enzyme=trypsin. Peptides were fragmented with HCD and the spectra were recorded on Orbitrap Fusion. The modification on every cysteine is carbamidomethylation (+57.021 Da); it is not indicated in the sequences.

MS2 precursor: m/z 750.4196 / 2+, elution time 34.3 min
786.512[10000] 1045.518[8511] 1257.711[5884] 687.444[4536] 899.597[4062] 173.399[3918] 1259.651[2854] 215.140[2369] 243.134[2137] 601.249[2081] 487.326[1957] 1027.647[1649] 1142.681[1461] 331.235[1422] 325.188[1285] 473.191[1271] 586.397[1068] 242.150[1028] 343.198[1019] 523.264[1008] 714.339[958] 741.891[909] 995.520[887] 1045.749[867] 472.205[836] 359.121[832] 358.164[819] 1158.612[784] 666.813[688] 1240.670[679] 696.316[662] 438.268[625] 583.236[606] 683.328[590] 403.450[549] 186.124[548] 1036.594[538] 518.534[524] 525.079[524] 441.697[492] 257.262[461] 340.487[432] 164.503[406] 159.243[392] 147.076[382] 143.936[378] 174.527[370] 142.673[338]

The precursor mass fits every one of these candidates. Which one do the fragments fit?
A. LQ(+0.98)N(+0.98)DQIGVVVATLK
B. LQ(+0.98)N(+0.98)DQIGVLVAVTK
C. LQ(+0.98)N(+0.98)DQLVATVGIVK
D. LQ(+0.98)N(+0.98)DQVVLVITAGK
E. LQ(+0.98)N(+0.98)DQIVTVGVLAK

Candidate E, LQ(+0.98)N(+0.98)DQIVTVGVLAK. Ion matches (b and y): 10 for A, 10 for B, 11 for C, 8 for D and 14 for E.

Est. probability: 0.98
Interpreted peaks:
786.512 → y8
1257.711 → y12
687.444 → y7
899.597 → y9
215.140 → a2
243.134 → b2
601.249 → b5
487.326 → y5
1027.647 → y10
1142.681 → y11
331.235 → y3
473.191 → b4
586.397 → y6
242.150 → int(QI)
714.339 → b6
995.520 → b9-H2O
472.205 → int(N(+0.98)DQI)
359.121 → int(N(+0.98)DQ)
358.164 → b3
1240.670 → y12-NH3
696.316 → b6-H2O
583.236 → b5-H2O